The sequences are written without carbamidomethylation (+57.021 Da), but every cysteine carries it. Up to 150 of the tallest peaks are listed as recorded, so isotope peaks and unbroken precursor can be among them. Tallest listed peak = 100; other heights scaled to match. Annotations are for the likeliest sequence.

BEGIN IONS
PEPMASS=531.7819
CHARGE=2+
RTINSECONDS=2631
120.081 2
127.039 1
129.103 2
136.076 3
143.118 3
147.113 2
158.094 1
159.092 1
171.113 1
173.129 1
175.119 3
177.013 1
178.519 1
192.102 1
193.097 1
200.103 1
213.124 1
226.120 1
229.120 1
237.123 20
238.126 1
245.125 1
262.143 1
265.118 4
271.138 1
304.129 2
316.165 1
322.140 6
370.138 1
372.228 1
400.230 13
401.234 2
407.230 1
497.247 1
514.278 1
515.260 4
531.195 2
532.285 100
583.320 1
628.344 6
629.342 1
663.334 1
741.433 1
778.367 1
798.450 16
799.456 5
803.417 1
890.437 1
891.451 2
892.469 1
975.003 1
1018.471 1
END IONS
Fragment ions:
y1 175.119
y3 400.230
y4 515.260
y5 628.344
y6 741.433
y7 798.450
b2 265.118
b3 322.140
b6 663.334
y1-NH3 158.094
y4-H2O 497.247
b3-H2O 304.129
a2 237.123
internal-GI-CO 143.118
internal-GI 171.113
internal-PQ 226.120
internal-LD 229.120
immonium Y 136.076
a2 iso1 238.126
y3 iso1 401.234
y5 iso1 629.342
y7 iso1 799.456
Peptide: TYGILDPQR - high
Modifications: none
Molecular formula: C47H75N13O15
Monoisotopic mass: 1061.5506 Da
Error: -1.2 ppm
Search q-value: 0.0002
Residues the ladder does not order: T1-Y2, P7-Q8

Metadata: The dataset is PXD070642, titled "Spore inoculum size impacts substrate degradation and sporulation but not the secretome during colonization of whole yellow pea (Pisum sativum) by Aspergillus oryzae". Organisms in this study: Lathyrus oleraceus and Aspergillus oryzae RIB40. Conditions of this sample: material: aqueous extract of colonized pea; time: 7 days; medium: whole yellow pea (solid-state fermentation). Proteins were subjected to digestion with trypsin. The measurements were made on Orbitrap Exploris 480.